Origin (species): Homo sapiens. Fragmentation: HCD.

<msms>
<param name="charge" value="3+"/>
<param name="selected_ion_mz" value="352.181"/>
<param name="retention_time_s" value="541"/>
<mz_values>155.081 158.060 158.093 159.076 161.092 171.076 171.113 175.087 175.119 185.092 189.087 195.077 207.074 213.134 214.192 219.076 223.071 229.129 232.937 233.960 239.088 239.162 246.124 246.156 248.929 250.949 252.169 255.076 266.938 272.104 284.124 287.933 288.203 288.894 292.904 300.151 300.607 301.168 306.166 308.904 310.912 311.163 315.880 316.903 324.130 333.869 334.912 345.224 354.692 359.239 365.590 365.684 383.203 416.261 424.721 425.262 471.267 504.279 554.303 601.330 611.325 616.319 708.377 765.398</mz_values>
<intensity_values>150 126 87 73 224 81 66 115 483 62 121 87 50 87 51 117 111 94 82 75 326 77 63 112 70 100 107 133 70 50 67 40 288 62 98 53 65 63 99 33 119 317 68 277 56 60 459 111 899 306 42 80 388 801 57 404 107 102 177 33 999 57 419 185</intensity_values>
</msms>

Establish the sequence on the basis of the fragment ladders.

The 3+ precursor ion, m/z 352.181, has neutral mass 1053.521 Da.

Starting from water plus a proton (19.018), the y series reads from the C-terminus:
y1 175.119: +156.101 = R
y2 288.203: +113.084 = L/I
y3 425.262: +137.059 = H
y4 554.303: +129.041 = E
y5 611.325: +57.022 = G
y6 708.377: +97.052 = P
y7 765.398: +57.021 = G
End of the y ladder to MH+: 289.13 = a stretch that the mass alone does not identify

These steps get as far as <gap 289.13>GPGEHLR, leaving the gaps open. L stands for leucine or isoleucine, which have the same mass.

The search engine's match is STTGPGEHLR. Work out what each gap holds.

The gap of 289.13 is STT, calculated 289.127.
Calculated mass 1053.520 Da; observed 1053.521 Da.

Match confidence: 99%
Ion assignments:
y1 +R	175.119
y2 +L	288.203
y3 +H	425.262
y3^2+	213.134
y4 +E	554.303
y5 +G	611.325
y5^2+	306.166
y6 +P	708.377
y6^2+	354.692
y7 +G	765.398
y7^2+	383.203
b2 +ST	189.087
y1-NH3	158.093
y8-H2O^2+	424.721
b2-H2O	171.076
a2	161.092
internal-GP	155.081
internal-TG	159.076
internal-PGE	284.124
internal-GEH	324.130